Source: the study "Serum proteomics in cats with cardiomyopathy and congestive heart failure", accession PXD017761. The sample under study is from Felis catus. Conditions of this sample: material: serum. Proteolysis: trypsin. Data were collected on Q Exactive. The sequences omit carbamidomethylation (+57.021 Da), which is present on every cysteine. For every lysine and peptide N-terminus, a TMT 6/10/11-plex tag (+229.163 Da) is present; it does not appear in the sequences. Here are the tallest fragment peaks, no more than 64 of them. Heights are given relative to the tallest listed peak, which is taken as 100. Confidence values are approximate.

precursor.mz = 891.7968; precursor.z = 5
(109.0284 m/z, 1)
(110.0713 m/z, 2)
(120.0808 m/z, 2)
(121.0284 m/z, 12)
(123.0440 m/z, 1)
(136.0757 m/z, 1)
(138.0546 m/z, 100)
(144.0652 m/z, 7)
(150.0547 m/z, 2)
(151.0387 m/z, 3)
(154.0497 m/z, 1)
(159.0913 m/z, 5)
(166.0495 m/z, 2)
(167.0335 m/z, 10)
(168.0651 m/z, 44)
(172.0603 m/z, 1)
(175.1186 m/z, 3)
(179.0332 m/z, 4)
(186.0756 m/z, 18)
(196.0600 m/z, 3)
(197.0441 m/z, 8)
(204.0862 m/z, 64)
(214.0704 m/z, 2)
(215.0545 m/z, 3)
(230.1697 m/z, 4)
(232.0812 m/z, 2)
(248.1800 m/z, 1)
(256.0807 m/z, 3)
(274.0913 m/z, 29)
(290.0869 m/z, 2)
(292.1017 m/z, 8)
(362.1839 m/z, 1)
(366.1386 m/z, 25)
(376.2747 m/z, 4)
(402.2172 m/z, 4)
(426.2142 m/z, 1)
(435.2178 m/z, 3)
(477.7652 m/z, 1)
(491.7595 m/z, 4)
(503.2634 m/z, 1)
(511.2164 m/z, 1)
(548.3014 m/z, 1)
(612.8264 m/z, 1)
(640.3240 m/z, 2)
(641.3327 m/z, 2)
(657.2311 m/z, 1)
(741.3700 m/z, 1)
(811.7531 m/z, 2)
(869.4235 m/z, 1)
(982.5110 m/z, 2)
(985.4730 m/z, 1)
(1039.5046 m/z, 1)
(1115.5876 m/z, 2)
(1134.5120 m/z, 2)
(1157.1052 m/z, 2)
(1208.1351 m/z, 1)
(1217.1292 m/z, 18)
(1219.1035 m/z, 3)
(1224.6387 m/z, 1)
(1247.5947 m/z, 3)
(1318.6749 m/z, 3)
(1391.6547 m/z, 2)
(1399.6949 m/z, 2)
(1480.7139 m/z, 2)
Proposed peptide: GDTHTQILEGLGFNLTER with an N-glycan of about 2223 Da, composition not settled, taking the precursor as the M+2 isotope peak
Est. probability: 90%
Lower-ranked matches: nothing close
Precursor neutral mass: 4453.948 Da
Fragment matches:
(109.0284 m/z, 1) (none)
(110.0713 m/z, 2) (immonium H)
(120.0808 m/z, 2) (immonium F)
(121.0284 m/z, 12) (none)
(123.0440 m/z, 1) (none)
(136.0757 m/z, 1) (none)
(138.0546 m/z, 100) (HexNAc fragment oxonium)
(144.0652 m/z, 7) (HexNAc fragment oxonium)
(150.0547 m/z, 2) (none)
(151.0387 m/z, 3) (none)
(154.0497 m/z, 1) (none)
(159.0913 m/z, 5) (none)
(166.0495 m/z, 2) (none)
(167.0335 m/z, 10) (none)
(168.0651 m/z, 44) (HexNAc-2H2O oxonium)
(172.0603 m/z, 1) (none)
(175.1186 m/z, 3) (y1)
(179.0332 m/z, 4) (none)
(186.0756 m/z, 18) (HexNAc-H2O oxonium)
(196.0600 m/z, 3) (none)
(197.0441 m/z, 8) (none)
(204.0862 m/z, 64) (HexNAc oxonium)
(214.0704 m/z, 2) (none)
(215.0545 m/z, 3) (none)
(230.1697 m/z, 4) (whole tag)
(232.0812 m/z, 2) (none)
(248.1800 m/z, 1) (none)
(256.0807 m/z, 3) (none)
(274.0913 m/z, 29) (none)
(290.0869 m/z, 2) (none)
(292.1017 m/z, 8) (none)
(362.1839 m/z, 1) (b5-H2O++)
(366.1386 m/z, 25) (HexHexNAc oxonium)
(376.2747 m/z, 4) (none)
(402.2172 m/z, 4) (b2)
(426.2142 m/z, 1) (b6-H2O++)
(435.2178 m/z, 3) (b6++)
(477.7652 m/z, 1) (none)
(491.7595 m/z, 4) (b7++)
(503.2634 m/z, 1) (b3)
(511.2164 m/z, 1) (none)
(548.3014 m/z, 1) (b8++)
(612.8264 m/z, 1) (b9++)
(640.3240 m/z, 2) (b4)
(641.3327 m/z, 2) (b10++)
(657.2311 m/z, 1) (none)
(741.3700 m/z, 1) (b5)
(811.7531 m/z, 2) (Y1+++)
(869.4235 m/z, 1) (b6)
(982.5110 m/z, 2) (b7)
(985.4730 m/z, 1) (none)
(1039.5046 m/z, 1) (none)
(1115.5876 m/z, 2) (Y0++)
(1134.5120 m/z, 2) (none)
(1157.1052 m/z, 2) (none)
(1208.1351 m/z, 1) (none)
(1217.1292 m/z, 18) (Y1++)
(1219.1035 m/z, 3) (none)
(1224.6387 m/z, 1) (b9)
(1247.5947 m/z, 3) (none)
(1318.6749 m/z, 3) (none)
(1391.6547 m/z, 2) (none)
(1399.6949 m/z, 2) (Y3++)
(1480.7139 m/z, 2) (Y4++)